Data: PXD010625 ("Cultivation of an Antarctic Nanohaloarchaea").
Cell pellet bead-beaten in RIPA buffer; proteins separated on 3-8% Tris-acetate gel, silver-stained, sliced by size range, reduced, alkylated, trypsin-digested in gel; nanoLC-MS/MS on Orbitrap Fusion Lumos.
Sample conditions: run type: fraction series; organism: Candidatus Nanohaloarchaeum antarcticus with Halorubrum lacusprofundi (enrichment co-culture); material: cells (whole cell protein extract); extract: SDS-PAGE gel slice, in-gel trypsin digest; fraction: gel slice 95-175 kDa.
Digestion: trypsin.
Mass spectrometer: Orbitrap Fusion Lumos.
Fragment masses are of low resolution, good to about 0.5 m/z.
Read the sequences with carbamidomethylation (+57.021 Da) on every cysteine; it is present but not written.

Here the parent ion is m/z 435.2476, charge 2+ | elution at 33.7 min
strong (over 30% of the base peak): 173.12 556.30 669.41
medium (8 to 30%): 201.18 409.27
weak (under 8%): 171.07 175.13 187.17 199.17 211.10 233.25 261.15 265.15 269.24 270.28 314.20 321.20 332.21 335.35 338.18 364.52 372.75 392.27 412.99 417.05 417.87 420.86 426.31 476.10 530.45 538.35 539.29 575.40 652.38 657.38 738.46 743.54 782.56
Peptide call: SLLFAYR [0.99]
Modified residues: none
Precursor error: -0.0 ppm
Share of listed intensity explained: 84%
Bond coverage: 5 of 6
Neutral mass: 868.481 Da
Marked peaks:
- y1, 175.13
- y2, 338.18
- y3, 409.27
- y4, 556.30
- y5, 669.41
- b2, 201.18
- b3, 314.20
- y2-NH3, 321.20
- y4-NH3, 539.29
- y5-NH3, 652.38
- a2, 173.12